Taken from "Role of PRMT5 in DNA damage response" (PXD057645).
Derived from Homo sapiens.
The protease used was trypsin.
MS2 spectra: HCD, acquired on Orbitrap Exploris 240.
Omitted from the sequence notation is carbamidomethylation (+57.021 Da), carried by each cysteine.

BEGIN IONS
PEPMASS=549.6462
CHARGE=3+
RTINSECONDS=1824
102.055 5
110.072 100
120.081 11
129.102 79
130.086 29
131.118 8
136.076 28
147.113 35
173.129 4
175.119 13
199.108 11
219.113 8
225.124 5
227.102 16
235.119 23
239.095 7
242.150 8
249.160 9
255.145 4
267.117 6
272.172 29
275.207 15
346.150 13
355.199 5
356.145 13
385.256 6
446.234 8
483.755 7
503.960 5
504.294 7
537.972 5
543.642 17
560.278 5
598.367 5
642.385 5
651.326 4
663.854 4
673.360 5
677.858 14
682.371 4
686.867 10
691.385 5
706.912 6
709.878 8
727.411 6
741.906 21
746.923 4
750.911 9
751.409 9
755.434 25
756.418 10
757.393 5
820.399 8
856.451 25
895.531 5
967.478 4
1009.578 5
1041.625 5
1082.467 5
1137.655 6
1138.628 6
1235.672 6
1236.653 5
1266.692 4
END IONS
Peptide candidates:
* HPEELSLLRAPEKK	0.90
Mods: none; Mass error: +1.0 ppm; Explained intensity: 62%; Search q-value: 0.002; Protein: Fermitin family homolog 3 (FERMT3, Q86UX7); Position in protein: 135-148; Taxon: Homo sapiens; Order not shown by the fragments: E4-E12
Fragment matches: 147.113 [y1], 275.207 [y2], 642.385 [y11++], 706.912 [y12++], 755.434 [y13++], 503.960 [y13+++], 235.119 [b2], 686.867 [b12++], 750.911 [b13++], 129.102 [y1-H2O], 130.086 [y1-NH3], 242.150 [y4-H2O++], 746.923 [y13-NH3++], 346.150 [b3-H2O], 677.858 [b12-H2O++], 741.906 [b13-H2O++], 543.642 [precursor-H2O+++], 199.108 [int. PE-CO], 227.102 [int. PE], 355.199 [int. PEK], 356.145 [int. PEE], 102.055 [immonium E], 110.072 [immonium H], 504.294 [y13+++ isotope], 751.409 [b13++ isotope]